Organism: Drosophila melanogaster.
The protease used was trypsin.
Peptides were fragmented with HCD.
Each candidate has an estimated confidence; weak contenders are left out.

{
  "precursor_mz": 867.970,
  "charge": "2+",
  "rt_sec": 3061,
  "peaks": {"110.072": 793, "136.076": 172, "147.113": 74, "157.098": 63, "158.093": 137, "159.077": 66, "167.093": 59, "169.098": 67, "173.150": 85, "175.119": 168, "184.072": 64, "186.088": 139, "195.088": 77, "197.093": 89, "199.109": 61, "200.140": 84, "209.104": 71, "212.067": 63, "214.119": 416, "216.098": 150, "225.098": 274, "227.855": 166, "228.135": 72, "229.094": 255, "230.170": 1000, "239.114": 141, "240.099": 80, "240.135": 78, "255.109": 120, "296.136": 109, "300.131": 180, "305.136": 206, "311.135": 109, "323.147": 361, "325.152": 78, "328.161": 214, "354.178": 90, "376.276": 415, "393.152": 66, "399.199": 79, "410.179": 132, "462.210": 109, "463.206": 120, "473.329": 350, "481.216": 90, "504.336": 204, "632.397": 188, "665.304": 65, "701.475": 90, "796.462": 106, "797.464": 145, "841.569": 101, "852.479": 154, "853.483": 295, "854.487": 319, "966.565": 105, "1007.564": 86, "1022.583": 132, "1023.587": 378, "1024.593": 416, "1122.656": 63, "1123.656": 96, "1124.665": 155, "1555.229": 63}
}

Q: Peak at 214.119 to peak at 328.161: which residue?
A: The difference is 114.042, which corresponds to asparagine (N), residue mass 114.043.

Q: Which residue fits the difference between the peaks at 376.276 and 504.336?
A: The difference is 128.060, which corresponds to glutamine (Q), residue mass 128.059.

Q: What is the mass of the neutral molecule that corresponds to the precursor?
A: By the relation M = (m/z − 1.00728) × 2, M is 1733.925 Da.

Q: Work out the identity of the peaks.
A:
136.076: Imm-Y
197.093: b2-NH3
214.119: b2
230.170: cleaved tag
311.135: b3-NH3
328.161: b3
376.276: y1
399.199: b4
504.336: y2
632.397: y3
852.479: y5
1022.583: y7

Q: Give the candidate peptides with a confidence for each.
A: {"VNNASQVGLGYQQK(tmt)": "confident, 99%"}

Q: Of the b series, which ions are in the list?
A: b2, b3 and b4.

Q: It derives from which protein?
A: Voltage-dependent anion-selective channel (porin, Q94920), residues 236 to 249.